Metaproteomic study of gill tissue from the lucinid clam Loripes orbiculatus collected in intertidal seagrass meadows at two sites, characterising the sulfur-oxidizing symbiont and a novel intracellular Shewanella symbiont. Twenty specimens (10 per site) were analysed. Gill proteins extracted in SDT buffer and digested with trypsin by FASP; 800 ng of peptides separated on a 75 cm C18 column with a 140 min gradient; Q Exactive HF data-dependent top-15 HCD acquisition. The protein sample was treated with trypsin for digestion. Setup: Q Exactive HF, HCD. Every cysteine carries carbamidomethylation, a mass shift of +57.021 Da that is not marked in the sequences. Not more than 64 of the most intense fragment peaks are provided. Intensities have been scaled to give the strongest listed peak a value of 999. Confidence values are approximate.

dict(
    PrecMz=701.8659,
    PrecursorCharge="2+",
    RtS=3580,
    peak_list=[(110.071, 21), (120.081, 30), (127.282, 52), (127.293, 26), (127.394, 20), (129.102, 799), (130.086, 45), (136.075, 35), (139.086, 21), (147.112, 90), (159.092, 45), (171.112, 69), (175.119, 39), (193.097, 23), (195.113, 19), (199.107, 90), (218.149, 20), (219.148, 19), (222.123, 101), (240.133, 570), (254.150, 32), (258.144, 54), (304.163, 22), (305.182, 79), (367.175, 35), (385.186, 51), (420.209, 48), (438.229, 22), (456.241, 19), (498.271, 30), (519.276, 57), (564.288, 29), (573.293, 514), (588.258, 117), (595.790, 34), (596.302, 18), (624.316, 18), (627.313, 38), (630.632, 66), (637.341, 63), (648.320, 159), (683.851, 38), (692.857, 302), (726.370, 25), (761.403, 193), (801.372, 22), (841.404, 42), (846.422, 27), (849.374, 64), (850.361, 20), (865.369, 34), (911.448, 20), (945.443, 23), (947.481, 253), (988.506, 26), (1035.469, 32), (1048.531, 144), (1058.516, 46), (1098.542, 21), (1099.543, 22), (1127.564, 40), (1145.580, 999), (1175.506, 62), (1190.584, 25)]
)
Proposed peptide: EKPTWIEVDSAK (99%)
Calculated monoisotopic mass: 1401.7140 Da
Mass error: +2.3 ppm
Intensity explained: 80%
Order not shown by the fragments: none
Peaks accounted for:
  129.102 y1-H2O
  130.086 y1-NH3
  147.112 y1
  159.092 W immonium
  171.112 internal PT-CO
  199.107 internal PT
  218.149 y2
  240.133 b2-H2O
  258.144 b2
  305.182 y3
  367.175 internal PTW-H2O
  385.186 internal PTW
  420.209 y4
  438.229 b4-H2O
  456.241 b4
  498.271 internal PTWI
  519.276 y5
  564.288 y10-H2O²⁺
  573.293 y10²⁺
  624.316 b5-H2O
  627.313 internal PTWIE
  637.341 y11²⁺
  648.320 y6
  692.857 precursor-H2O²⁺
  761.403 y7
  947.481 y8
  1048.531 y9
  1098.542 b9
  1099.543 b9 isotope
  1127.564 y10-H2O
  1145.580 y10